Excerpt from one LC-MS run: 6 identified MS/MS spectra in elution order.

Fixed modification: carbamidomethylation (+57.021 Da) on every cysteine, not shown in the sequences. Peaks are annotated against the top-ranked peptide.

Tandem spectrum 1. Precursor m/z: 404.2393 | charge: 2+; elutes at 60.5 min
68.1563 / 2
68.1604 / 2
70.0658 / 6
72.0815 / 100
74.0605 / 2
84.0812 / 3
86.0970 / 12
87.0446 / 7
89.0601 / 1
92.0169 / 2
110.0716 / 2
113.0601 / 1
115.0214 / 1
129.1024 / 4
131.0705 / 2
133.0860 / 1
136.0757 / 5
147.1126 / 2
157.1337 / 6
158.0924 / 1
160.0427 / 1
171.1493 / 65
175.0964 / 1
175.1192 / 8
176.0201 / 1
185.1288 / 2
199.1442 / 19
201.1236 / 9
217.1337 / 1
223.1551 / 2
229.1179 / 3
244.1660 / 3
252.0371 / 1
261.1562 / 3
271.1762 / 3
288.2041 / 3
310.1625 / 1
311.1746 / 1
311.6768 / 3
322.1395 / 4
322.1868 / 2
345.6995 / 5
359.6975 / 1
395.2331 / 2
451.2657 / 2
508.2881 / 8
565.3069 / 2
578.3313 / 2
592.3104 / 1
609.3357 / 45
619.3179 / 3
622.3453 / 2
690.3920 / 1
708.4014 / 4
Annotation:
y1 175.1192
y2 288.2041
y3 451.2657
y4 508.2881
y5 609.3357
y6 708.4014
b2 199.1442
y1-NH3 158.0924
y2-NH3 271.1762
y5-NH3 592.3104
y6-H2O 690.3920
y6-H2O++ 345.6995
a2 171.1493
prec-H2O++ 395.2331
int. VT 201.1236
int. TGY 322.1395
Imm-V 72.0815
Imm-T 74.0605
Imm-L/I 86.0970
Imm-Y 136.0757
Assignment: VVTGYLR
Confidence in the match: 0.99
Alternatives: none
Bond coverage: 6 of 6 | Order not fixed by the main ion series: none

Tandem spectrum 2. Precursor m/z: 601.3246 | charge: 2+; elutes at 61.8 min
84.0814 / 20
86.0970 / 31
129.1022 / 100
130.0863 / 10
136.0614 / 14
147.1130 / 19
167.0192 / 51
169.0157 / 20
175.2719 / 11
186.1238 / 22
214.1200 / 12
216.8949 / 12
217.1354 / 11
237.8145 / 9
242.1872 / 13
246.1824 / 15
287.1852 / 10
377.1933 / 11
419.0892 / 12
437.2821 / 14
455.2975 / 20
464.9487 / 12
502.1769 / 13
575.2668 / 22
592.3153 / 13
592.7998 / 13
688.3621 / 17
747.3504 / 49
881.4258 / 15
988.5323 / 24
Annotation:
y1 147.1130
y2 246.1824
y7 747.3504
y9 988.5323
b2 214.1200
b4 455.2975
y1-H2O 129.1022
y1-NH3 130.0863
b4-H2O 437.2821
a2 186.1238
prec-H2O++ 592.3153
int. PSDSD 502.1769
Imm-K-NH3 84.0814
Imm-L/I 86.0970
Assignment: NVKLPSDSDVK
Confidence in the match: 0.90
Alternatives: none
Bond coverage: 4 of 10 | Order not fixed by the main ion series: N1-V2, K3-L4, P5-D9

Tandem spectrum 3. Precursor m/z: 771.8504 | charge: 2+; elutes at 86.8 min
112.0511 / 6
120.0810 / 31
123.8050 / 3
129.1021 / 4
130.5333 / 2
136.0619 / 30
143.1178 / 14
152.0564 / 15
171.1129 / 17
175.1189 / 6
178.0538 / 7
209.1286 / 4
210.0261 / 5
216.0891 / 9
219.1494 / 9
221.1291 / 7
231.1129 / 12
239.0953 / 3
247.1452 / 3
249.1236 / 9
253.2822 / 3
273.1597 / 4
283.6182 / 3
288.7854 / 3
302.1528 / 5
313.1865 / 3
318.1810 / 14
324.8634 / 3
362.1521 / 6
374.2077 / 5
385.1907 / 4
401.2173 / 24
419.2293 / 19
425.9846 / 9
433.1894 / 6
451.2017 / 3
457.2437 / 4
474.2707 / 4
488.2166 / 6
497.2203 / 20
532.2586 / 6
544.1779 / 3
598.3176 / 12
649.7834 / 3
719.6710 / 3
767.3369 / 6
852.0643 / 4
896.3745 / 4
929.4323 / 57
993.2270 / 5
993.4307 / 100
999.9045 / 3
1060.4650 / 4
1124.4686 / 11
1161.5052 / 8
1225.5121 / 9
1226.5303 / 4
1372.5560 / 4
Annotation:
y1 175.1189
y6 767.3369
y7 896.3745
y8 993.4307
y8++ 497.2203
y9 1124.4686
y10 1225.5121
b2 171.1129
b3 318.1810
b4 419.2293
y8-CH4SO 929.4323
y8-H2O++ 488.2166
b4-H2O 401.2173
b5-H2O 532.2586
a2 143.1178
int. VF-CO 219.1494
int. FT-CO 221.1291
int. FT-H2O 231.1129
int. VF 247.1452
int. FT 249.1236
Imm-F 120.0810
Assignment: AVFTMPETM[+15.9949]SQER
Confidence in the match: 0.99
Alternatives: none
Bond coverage: 7 of 12 | Order not fixed by the main ion series: A1-V2, T8-E12

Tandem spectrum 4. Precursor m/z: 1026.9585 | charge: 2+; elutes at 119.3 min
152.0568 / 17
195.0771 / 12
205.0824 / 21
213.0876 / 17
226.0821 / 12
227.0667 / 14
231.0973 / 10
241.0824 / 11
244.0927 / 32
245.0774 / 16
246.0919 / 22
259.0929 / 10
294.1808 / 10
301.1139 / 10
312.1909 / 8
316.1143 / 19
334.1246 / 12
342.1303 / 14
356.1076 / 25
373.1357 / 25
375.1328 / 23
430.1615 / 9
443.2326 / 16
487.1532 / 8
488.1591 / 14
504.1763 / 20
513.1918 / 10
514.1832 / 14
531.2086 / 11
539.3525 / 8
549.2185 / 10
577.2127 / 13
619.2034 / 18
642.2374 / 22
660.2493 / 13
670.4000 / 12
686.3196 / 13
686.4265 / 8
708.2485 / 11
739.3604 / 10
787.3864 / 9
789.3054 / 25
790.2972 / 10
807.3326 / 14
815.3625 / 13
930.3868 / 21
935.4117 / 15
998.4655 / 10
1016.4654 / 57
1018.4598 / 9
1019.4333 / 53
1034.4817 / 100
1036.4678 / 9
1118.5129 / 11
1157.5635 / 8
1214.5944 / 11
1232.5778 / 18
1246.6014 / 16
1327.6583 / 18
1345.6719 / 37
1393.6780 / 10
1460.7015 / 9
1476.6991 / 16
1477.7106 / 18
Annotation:
y2 205.0824
y3 334.1246
y5 577.2127
y6 708.2485
y9 1019.4333
y10 1118.5129
y11 1246.6014
y12 1393.6780
b2 231.0973
b6 660.2493
b8 935.4117
b9 1034.4817
b11 1232.5778
b12 1345.6719
b13 1476.6991
y3-H2O 316.1143
b2-H2O 213.0876
b3-H2O 342.1303
b5-H2O 514.1832
b6-H2O 642.2374
b7-H2O 789.3054
b7-NH3 790.2972
b9-H2O 1016.4654
b12-H2O 1327.6583
prec-NH3++ 1018.4598
int. NE-H2O 226.0821
int. ED-H2O 227.0667
int. EE-H2O 241.0824
int. NE 244.0927
int. ED 245.0774
int. MN 246.0919
int. EE 259.0929
int. PTI-H2O 294.1808
int. DGQ 301.1139
int. PTI 312.1909
int. NEE 373.1357
int. MNE 375.1328
int. PTIM 443.2326
int. MNEE 504.1763
int. PTIMNE 686.3196
b13 isotope 1477.7106
Assignment: ETEDGQFKVPTIMNEEDA
Confidence in the match: 0.99
Alternatives: none
Bond coverage: 10 of 17 | Order not fixed by the main ion series: E1-T2, E3-Q6, P10-T11, N14-E15, D17-A18

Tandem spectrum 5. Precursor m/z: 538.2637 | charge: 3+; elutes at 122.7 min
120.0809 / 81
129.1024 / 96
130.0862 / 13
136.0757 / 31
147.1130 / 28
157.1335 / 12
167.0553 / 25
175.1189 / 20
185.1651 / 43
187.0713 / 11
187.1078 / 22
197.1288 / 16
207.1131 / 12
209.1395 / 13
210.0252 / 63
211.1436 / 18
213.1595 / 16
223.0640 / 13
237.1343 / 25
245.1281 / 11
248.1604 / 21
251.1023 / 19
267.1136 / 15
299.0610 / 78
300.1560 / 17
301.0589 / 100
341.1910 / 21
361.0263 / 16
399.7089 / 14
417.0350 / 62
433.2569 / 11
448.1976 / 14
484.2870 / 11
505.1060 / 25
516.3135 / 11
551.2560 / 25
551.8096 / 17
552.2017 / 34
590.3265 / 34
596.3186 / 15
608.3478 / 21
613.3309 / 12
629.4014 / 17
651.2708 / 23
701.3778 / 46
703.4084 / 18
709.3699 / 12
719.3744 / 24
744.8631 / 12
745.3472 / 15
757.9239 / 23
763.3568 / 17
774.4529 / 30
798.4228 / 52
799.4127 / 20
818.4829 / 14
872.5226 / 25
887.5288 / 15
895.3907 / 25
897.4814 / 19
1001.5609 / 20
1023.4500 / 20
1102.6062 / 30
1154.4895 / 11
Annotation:
y1 175.1189
y4 552.2017
y5 651.2708
y7 895.3907
y7++ 448.1976
b7-NH3++ 399.7089
Imm-F 120.0809
Assignment: KNQFTVPFVCGCR
Confidence in the match: 0.90
Alternatives: none
Bond coverage: 4 of 12 | Order not fixed by the main ion series: K1-V6, P7-F8, C10-C12
Likely also present: VLGEITEDKLEIVR, charge 3, m/z 538.64; its peaks: b2 213.1595, y4 516.3135, y5 629.4014, y7 872.5226, y8 1001.5609, y9 1102.6062

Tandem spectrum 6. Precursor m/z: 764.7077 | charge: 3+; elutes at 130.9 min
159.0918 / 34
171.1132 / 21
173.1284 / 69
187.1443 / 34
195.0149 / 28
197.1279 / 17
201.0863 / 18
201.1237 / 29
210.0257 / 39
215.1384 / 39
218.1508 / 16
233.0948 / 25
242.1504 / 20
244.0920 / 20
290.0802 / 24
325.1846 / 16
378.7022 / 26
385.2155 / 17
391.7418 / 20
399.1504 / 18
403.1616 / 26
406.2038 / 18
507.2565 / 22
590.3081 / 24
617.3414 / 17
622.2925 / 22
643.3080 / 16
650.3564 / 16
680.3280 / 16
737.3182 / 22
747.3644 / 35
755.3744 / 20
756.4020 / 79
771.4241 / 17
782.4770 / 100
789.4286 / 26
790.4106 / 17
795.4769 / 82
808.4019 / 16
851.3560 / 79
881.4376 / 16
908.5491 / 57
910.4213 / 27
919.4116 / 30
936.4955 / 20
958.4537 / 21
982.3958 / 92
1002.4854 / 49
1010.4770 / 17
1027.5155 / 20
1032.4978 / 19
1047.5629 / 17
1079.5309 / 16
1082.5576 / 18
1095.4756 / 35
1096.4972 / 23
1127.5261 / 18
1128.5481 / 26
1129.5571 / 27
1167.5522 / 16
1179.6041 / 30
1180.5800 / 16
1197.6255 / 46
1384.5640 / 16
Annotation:
y2 218.1508
y5 507.2565
y6 622.2925
y7 737.3182
y8 851.3560
y9 982.3958
y10 1095.4756
y12 1384.5640
b2 215.1384
b9 795.4769
b10 908.5491
b12 1197.6255
y2-NH3 201.1237
y19-NH3++ 1002.4854
b2-H2O 197.1279
b4-H2O 325.1846
b12-H2O 1179.6041
b12-NH3 1180.5800
b12-H2O++ 590.3081
a2 187.1443
int. ICE 403.1616
Assignment: LTGAKPAGVICEIMNDDGTMAK
Confidence in the match: 0.90
Alternatives: none
Bond coverage: 10 of 21 | Order not fixed by the main ion series: L1-T2, G3-V9, C11-E12, G18-M20, A21-K22

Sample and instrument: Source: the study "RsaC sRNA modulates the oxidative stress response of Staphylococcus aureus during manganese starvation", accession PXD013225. The sample was obtained from Staphylococcus aureus. Sample conditions: material: cytoplasmic proteins; method: label-free nanoLC-MS/MS. The peptides come from proteins digested with trypsin.